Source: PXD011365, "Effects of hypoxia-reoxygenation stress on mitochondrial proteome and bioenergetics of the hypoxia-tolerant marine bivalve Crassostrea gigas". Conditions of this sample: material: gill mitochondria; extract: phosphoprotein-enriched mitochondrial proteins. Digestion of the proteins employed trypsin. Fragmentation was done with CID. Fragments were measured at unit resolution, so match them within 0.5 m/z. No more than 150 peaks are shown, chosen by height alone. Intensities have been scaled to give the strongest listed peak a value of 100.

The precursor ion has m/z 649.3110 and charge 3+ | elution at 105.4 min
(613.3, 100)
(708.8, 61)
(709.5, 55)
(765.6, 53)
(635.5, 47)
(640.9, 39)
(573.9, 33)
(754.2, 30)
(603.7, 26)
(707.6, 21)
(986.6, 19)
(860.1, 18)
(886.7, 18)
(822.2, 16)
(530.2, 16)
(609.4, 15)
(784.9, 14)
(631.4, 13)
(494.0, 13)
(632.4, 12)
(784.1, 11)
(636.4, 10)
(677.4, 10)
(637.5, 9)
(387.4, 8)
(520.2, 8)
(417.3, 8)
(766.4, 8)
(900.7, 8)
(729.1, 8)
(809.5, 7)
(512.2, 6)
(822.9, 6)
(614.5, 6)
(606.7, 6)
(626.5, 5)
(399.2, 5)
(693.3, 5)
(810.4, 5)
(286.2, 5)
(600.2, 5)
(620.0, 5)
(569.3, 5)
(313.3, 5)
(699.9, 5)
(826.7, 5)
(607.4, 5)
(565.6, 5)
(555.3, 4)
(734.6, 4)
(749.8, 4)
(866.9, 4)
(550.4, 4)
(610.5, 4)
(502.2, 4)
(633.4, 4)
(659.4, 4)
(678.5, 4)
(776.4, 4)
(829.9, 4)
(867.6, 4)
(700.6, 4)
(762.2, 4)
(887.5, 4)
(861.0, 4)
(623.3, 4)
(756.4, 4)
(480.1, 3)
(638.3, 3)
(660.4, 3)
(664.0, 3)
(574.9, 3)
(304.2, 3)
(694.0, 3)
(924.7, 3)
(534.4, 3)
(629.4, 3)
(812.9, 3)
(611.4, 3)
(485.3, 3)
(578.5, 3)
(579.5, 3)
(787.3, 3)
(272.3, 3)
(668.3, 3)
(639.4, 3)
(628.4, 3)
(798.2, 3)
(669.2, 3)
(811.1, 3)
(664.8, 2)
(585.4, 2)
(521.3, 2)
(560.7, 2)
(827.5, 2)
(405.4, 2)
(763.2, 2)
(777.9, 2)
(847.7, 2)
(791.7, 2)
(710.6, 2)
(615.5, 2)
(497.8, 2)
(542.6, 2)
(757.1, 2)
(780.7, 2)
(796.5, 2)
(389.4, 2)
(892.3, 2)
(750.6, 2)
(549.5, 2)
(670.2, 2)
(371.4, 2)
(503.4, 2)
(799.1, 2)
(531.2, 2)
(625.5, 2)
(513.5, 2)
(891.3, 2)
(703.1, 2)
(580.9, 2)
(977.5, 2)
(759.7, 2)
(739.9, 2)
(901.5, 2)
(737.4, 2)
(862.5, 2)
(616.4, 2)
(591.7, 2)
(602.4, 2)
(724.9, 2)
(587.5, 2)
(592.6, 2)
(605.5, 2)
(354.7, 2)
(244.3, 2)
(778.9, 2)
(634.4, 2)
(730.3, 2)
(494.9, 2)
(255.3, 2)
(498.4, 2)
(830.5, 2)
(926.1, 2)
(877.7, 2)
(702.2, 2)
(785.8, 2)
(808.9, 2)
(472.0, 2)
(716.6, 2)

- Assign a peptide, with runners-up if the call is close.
  1. SSELLFGKDC(+57.02)TVEDAFK (0.99)

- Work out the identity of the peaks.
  {"304.2": "b3", "417.3": "b4", "530.2": "b5", "531.2": "b5 M+1", "609.4": "y5", "610.5": "y5 M+1", "635.5": "y11++", "677.4": "b6", "678.5": "b6 M+1", "708.8": "y12++", "765.6": "y13++", "809.5": "y7", "822.2": "y14++", "886.7": "y15++"}

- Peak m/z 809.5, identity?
  m/z 809.5 is labelled y7, which refers to the last 7 residues (TVEDAFK), charge 1+.

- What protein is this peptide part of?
  EF-hand domain-containing protein (A0A8W8MDN1), residues 263 to 279.

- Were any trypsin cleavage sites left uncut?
  Count: 1. Location: after K8.